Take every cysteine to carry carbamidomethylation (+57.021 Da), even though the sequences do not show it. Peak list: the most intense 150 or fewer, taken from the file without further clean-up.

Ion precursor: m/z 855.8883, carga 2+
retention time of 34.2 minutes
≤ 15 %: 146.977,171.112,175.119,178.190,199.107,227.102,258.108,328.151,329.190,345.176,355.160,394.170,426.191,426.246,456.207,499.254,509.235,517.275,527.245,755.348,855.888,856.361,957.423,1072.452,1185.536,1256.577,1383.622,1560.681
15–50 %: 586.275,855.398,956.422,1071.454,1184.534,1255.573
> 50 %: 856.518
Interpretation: TPEQALDTPGDCPPGR (99%)
Monoisotopic mass: 1709.7679 Da
Error: -3.4 ppm
Bond coverage: 10 of 15
Observed mass: 1709.762 Da
Stretches of unproven order: T1-P2, T8-D11, P14-G15
Identified fragments: y1 +R (175.119), y3 +PG (329.190), y4 +P (426.246), y5 +C (586.275), y9 (956.422), y10 +D (1071.454), y11 +L (1184.534), y12 +A (1255.573), y13 +Q (1383.622), b2 +TP (199.107), b3 +E (328.151), b4 +Q (456.207), b5 +A (527.245), b7 +LD (755.348), b5-18 (509.235), a2 (171.112), precursor^2+ (855.888), PE internal (227.102), EQ internal (258.108), PEQ internal (355.160), y9 isotope (957.423), y10 isotope (1072.452), y11 isotope (1185.536), y12 isotope (1256.577)

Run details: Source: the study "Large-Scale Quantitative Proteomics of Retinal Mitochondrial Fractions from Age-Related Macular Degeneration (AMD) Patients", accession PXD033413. This one is from Homo sapiens. Conditions of this sample: material: retinal pigment epithelium, organelle-enriched fraction; clinical group: early AMD (Minnesota Grading System stage 2). Digestion was done with trypsin. The peptides were measured on Orbitrap Fusion Lumos.